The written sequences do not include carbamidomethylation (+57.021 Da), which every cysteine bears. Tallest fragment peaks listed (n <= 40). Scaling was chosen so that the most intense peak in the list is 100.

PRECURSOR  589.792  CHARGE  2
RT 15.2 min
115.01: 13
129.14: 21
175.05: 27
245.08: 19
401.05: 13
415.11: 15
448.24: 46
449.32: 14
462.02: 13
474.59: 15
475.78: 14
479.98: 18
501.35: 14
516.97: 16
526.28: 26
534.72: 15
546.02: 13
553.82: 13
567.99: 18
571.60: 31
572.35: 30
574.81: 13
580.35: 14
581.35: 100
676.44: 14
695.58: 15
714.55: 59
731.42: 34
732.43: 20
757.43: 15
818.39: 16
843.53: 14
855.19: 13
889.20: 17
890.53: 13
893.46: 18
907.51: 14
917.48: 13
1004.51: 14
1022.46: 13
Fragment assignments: 448.24 (y4), 731.42 (b6), 175.05 (y1), 129.14 (a1), 732.43 (b6 M+1), 245.08 (y2-17), 893.46 (y8), 818.39 (b7), 449.32 (y4 M+1), 1004.51 (b9), 1022.46 (y9), 917.48 (b8)
Best candidate: RETQTDSVSR
Confidence: confident
PTMs: none | Chemical formula: C45H79N17O20 | Theoretical neutral mass: 1177.5687 Da | Intensity explained: 31% | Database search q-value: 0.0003 | Precursor neutral mass: 1177.569 Da | Residues whose order the peaks leave open: T3-D6

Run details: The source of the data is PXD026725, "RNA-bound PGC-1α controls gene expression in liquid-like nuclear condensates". The sample analysed here came from Mus musculus. The digest was prepared with trypsin. Expect fragment mass errors of up to 0.5 m/z.